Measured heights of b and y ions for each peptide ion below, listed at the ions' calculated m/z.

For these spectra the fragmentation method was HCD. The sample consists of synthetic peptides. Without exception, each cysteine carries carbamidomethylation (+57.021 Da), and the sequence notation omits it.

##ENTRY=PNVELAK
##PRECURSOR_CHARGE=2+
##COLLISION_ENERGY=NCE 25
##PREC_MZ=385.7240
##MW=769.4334
mass/charge	Abund	label
147.11	49	y1
212.10	41	b2
218.15	20	y2
311.17	13	b3
331.23	17	y3
460.28	19	y4
553.30	11	b5
559.34	50	y5
624.34	6	b6
673.39	100	y6

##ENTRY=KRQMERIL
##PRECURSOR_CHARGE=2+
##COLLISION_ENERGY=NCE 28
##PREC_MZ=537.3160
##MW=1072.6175
mass/charge	Abund	label
132.10	100	y1
245.19	31	y2
285.20	5	b2
415.23	76	b6(2+)
471.77	8	b7(2+)
829.45	27	b6
942.53	98	b7

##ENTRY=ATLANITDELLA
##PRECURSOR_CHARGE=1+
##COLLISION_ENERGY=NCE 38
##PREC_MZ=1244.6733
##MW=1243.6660
mass/charge	Abund	label
173.09	40	b2
203.14	4	y2
286.18	100	b3
357.21	84	b4
471.26	68	b5
584.34	55	b6
685.39	6	b7
800.41	4	b8
929.46	4	b9

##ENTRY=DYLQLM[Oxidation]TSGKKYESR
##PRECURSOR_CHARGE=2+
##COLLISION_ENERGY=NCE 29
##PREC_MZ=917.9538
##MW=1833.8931
mass/charge	Abund	label
175.12	13	y1
262.15	61	y2
279.10	100	b2
391.19	18	y3
392.18	66	b3
520.24	39	b4
528.28	3	y9(2+)
554.26	32	y4
601.80	11	y10(2+)
633.32	26	b5
658.34	31	y11(2+)
682.35	34	y5
722.37	40	y12(2+)
722.86	12	b12(2+)
778.91	48	y13(2+)
780.36	6	b6
810.45	9	y6
860.44	30	y14(2+)
867.47	31	y7
881.41	3	b7
954.50	44	y8
968.44	1	b8
1055.55	66	y9
1202.58	42	y10
1281.65	4	b11
1315.67	35	y11
1443.73	16	y12
1444.71	7	b12
1556.81	2	y13
1573.76	8	b13

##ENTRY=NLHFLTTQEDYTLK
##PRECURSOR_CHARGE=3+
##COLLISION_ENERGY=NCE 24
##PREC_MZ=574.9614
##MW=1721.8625
mass/charge	Abund	label
147.11	13	y1
228.13	5	b2
260.20	11	y2
262.66	1	y4(2+)
313.18	2	b5(2+)
320.17	1	y5(2+)
361.24	13	y3
363.70	11	b6(2+)
365.19	13	b3
384.69	2	y6(2+)
414.22	6	b7(2+)
448.72	14	y7(2+)
478.25	6	b8(2+)
499.25	17	y8(2+)
512.26	17	b4
524.31	17	y4
542.77	3	b9(2+)
549.77	3	y9(2+)
600.29	1	b10(2+)
625.35	38	b5
639.33	44	y5
726.39	43	b6
732.34	1	b12(2+)
748.38	5	y12(2+)
768.38	100	y6
804.92	1	y13(2+)
827.44	8	b7
896.44	42	y7
955.50	5	b8
997.48	12	y8
1084.54	1	b9
1098.53	2	y9
1199.57	1	b10

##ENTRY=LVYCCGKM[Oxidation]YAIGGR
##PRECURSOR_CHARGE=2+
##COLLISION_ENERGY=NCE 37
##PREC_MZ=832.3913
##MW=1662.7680
mass/charge	Abund	label
175.12	47	y1
213.16	100	b2
232.14	20	y2
289.16	96	y3
376.22	10	b3
402.25	57	y4
473.28	57	y5
536.25	7	b4
564.77	9	y10(2+)
636.35	82	y6
644.78	27	y11(2+)
726.32	36	y12(2+)
775.85	8	y13(2+)
783.38	26	y7
911.48	9	y8
968.50	33	y9
1128.53	34	y10
1288.56	22	y11

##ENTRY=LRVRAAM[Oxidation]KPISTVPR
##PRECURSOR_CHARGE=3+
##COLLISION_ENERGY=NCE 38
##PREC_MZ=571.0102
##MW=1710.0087
mass/charge	Abund	label
175.12	83	y1
263.18	7	b4(2+)
270.19	6	b2
272.17	52	y2
334.22	8	b6(2+)
371.24	22	y3
385.23	19	y7(2+)
471.79	10	b8(2+)
472.29	18	y4
559.32	81	y5
672.40	28	y6
769.46	100	y7
897.55	12	y8

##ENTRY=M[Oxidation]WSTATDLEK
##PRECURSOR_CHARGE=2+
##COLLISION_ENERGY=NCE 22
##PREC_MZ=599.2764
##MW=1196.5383
mass/charge	Abund	label
147.11	6	y1
334.12	51	b2
421.15	10	b3
504.27	6	y4
605.31	10	y5
676.35	16	y6
777.40	30	y7
864.43	100	y8
922.40	4	b8
1050.51	10	y9

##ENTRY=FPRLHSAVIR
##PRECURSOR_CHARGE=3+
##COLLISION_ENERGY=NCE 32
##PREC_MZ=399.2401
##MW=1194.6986
mass/charge	Abund	label
175.12	56	y1
201.12	9	b3(2+)
288.20	16	y2
326.19	8	b5(2+)
341.70	3	y6(2+)
369.71	8	b6(2+)
387.27	26	y3
398.25	2	y7(2+)
401.23	9	b3
405.22	3	b7(2+)
458.31	26	y4
514.31	3	b4
524.82	100	y9(2+)
545.34	44	y5
651.37	6	b5
682.40	11	y6
795.48	8	y7

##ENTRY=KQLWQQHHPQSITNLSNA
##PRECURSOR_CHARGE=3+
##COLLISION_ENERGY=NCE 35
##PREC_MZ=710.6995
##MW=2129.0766
mass/charge	Abund	label
204.10	58	y2
257.16	11	b2
291.13	15	y3
370.24	14	b3
543.78	13	b8(2+)
556.32	7	b4
592.31	4	b9(2+)
656.34	26	b10(2+)
684.38	7	b5
699.85	31	b11(2+)
756.40	29	b12(2+)
806.92	24	b13(2+)
812.44	7	b6
863.94	100	b14(2+)
920.48	15	b15(2+)
949.50	17	b7
964.00	6	b16(2+)
1086.56	30	b8

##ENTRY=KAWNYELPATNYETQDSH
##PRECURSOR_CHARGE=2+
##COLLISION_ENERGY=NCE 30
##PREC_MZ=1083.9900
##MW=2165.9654
mass/charge	Abund	label
156.08	47	y1
200.14	4	b2
243.11	39	y2
358.14	25	y3
386.22	21	b3
486.19	12	y4
500.26	7	b4
587.24	40	y5
631.77	2	y11(2+)
644.82	1	b11(2+)
663.32	16	b5
688.31	2	y12(2+)
716.28	16	y6
726.35	1	b12(2+)
792.37	30	b6
879.35	14	y7
905.45	91	b7
984.42	3	y16(2+)
993.39	14	y8
1002.50	4	b8
1006.46	1	b17(2+)
1073.54	8	b9
1094.44	15	y9
1165.48	7	y10
1174.59	6	b10
1262.53	100	y11
1288.63	3	b11
1375.61	13	y12
1504.66	2	y13

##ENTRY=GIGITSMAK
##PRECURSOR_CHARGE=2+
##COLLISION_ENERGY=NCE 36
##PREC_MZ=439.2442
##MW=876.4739
mass/charge	Abund	label
147.11	30	y1
171.11	59	b2
218.15	56	y2
228.13	28	b3
349.19	39	y3
436.22	40	y4
537.27	81	y5
650.35	10	y6
707.38	100	y7

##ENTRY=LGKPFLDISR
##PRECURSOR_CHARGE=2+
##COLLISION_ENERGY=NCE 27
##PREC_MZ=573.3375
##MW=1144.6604
mass/charge	Abund	label
171.11	1	b2
175.12	1	y1
262.15	1	y2
299.21	12	b3
375.24	5	y3
396.26	2	b4
424.24	9	y7(2+)
488.28	17	y8(2+)
490.26	3	y4
516.80	8	y9(2+)
543.33	1	b5
603.35	3	y5
656.41	1	b6
750.41	4	y6
771.44	2	b7
847.47	100	y7
884.52	1	b8
975.56	1	y8
1032.58	1	y9

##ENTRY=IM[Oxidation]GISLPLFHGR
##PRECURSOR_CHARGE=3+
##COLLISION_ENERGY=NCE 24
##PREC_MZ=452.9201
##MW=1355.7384
mass/charge	Abund	label
175.12	1	y1
185.10	10	y3(2+)
232.14	8	y2
258.64	6	y4(2+)
261.13	20	b2
315.18	1	y5(2+)
318.15	12	b3
363.71	44	y6(2+)
369.20	35	y3
420.25	8	y7(2+)
431.23	3	b4
463.76	22	y8(2+)
516.27	34	y4
518.26	9	b5
520.31	5	y9(2+)
548.82	100	y10(2+)
563.31	1	b10(2+)
622.33	48	y11(2+)
629.35	10	y5
631.35	22	b6
726.40	50	y6
728.40	4	b7
839.49	3	y7
841.49	6	b8
926.52	12	y8
988.55	1	b9
1039.60	1	y9